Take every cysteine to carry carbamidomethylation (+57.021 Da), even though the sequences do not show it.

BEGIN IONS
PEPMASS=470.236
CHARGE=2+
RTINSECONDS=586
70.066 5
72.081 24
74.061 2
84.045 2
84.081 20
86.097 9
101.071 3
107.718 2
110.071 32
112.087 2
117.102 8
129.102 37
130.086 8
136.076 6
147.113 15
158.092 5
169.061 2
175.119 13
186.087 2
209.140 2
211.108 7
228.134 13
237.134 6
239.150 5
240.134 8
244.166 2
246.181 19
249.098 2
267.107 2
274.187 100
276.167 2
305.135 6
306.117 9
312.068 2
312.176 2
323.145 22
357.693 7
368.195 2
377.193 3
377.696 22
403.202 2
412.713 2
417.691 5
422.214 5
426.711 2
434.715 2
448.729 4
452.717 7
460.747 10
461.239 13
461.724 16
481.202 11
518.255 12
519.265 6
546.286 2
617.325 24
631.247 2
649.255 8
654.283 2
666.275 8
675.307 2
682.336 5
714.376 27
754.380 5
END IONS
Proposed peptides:
#1 ANHVEDVR: 99%
Molecular formula: C38H62N14O14 | Explained intensity: 54% | Bonds covered: 6 of 7 | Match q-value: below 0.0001 | Protein match: Cyclin-G-associated kinase (100123915, A0A7M7LMT1) | Protein positions: 463-470 | Protein's organism: Nasonia vitripennis | Measured neutral mass: 938.457 Da | Order taken from the database: E5-D6
Annotation: 175.12 (y1), 274.19 (y2), 518.26 (y4), 617.33 (y5), 754.38 (y6), 377.70 (y6++), 434.72 (y7++), 186.09 (b2), 323.15 (b3), 422.21 (b4), 169.06 (b2-NH3), 305.14 (b3-H2O), 306.12 (b3-NH3), 649.26 (b6-NH3), 158.09 (a2), 461.72 (parent-NH3++), 209.14 (internal-HV-CO), 237.13 (internal-HV), 481.20 (internal-HVED), 72.08 (imm. V), 84.05 (imm. E-H2O), 110.07 (imm. H), 112.09 (imm. R-NH3)

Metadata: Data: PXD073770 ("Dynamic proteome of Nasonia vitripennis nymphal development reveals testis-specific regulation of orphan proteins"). Species: Nasonia vitripennis. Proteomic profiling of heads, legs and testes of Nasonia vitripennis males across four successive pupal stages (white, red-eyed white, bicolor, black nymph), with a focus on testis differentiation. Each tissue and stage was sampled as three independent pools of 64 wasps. Proteins were subjected to digestion with trypsin. Run on Q Exactive HF.